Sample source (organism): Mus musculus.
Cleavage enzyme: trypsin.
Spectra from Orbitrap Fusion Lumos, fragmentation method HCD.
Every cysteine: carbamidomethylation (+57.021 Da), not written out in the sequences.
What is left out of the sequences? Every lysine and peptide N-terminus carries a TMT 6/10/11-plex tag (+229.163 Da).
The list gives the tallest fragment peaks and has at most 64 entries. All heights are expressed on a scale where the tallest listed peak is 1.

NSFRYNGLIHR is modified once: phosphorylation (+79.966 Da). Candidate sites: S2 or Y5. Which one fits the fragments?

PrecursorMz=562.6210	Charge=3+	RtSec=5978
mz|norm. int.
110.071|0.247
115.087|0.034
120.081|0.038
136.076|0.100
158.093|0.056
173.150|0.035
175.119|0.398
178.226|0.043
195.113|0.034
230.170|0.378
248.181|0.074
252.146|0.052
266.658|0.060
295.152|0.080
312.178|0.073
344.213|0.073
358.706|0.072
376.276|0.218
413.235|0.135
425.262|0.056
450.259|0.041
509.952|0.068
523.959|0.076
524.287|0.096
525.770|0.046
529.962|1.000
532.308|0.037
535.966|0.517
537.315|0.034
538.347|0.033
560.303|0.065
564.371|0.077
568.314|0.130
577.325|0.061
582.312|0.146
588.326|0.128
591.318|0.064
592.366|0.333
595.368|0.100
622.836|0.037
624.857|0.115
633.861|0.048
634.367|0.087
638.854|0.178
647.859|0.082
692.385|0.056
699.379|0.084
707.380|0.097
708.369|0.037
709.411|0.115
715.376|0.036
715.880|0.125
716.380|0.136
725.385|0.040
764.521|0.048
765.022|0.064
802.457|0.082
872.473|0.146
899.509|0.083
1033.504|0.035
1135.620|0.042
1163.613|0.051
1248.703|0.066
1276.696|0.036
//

NS(+79.97)FRYNGLIHR, modified at S2. Judged by y9^2 at 588.326 and y7 at 872.473, the fit is to S2 and not to Y5.

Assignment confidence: almost certain, 99%
Fragment ions:
| m/z | ion |
|---|---|
| 175.119 | y1 +R |
| 312.178 | y2 +H |
| 425.262 | y3 +I |
| 538.347 | y4 +L |
| 595.368 | y5 +G |
| 709.411 | y6 +N |
| 872.473 | y7 +Y |
| 588.326 | y9^2 +FR |
| 344.213 | b1 +N |
| 158.093 | y1-17 |
| 295.152 | y2-17 |
| 692.385 | y6-17 |
| 622.836 | y10-98^2 |
| 413.235 | b2-98 |
| 560.303 | b3-98 |
| 358.706 | b4-98^2 |
| 525.770 | b7-98^2 |
| 1163.613 | b8-98 |
| 582.312 | b8-98^2 |
| 1276.696 | b9-98 |
| 638.854 | b9-98^2 |
| 707.380 | b10-98^2 |
| 529.962 | parent-98^3 |
| 110.071 | H immonium |
| 120.081 | F immonium |
| 136.076 | Y immonium |
| 230.170 | tag ion |